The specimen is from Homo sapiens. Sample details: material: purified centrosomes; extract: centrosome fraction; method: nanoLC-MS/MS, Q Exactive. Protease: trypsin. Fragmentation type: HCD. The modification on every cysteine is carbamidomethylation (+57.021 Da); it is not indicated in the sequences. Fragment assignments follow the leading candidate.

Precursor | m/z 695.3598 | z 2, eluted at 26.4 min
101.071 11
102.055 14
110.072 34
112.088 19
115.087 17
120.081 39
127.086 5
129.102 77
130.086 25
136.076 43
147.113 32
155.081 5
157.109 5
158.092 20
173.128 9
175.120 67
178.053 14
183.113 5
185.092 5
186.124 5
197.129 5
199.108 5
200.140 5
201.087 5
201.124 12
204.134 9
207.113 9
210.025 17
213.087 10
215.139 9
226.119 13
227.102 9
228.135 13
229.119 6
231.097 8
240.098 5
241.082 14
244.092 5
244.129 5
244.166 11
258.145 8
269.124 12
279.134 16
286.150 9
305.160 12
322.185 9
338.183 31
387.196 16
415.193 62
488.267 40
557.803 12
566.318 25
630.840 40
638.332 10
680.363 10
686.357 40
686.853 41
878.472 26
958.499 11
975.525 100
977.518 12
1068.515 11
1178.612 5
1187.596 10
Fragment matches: y1 +R (175.120), y2 +F (322.185), y6 (680.363), y8 +PT (878.472), y9 +P (975.525), y9 2+ (488.267), y10 2+ +R (566.318), y11 2+ +E (630.840), b3 +EER (415.193), b10 (1068.515), y1-H2O (157.109), y1-NH3 (158.092), y2-NH3 (305.160), y9-NH3 (958.499), y10-NH3 2+ (557.803), b2-H2O (241.082), a1 (102.055), a2 (231.097), a3 (387.196), p-H2O 2+ (686.357), p-NH3 2+ (686.853), int LS-CO (173.128), int LS-H2O (183.113), int TL-H2O (197.129), int PT (199.108), int LS (201.124), int TL (215.139), int ER (286.150), imm. R-NH3 (112.088), imm. F (120.081)
Sequences that fit: {"EERPPTLSASFR": "99%"}
Molecular formula: C60H96N18O20 | Monoisotopic mass: 1388.7048 Da | Error: +0.2 ppm | Explained intensity: 58% | Protein's organism: Homo sapiens | Neutral mass: 1388.705 Da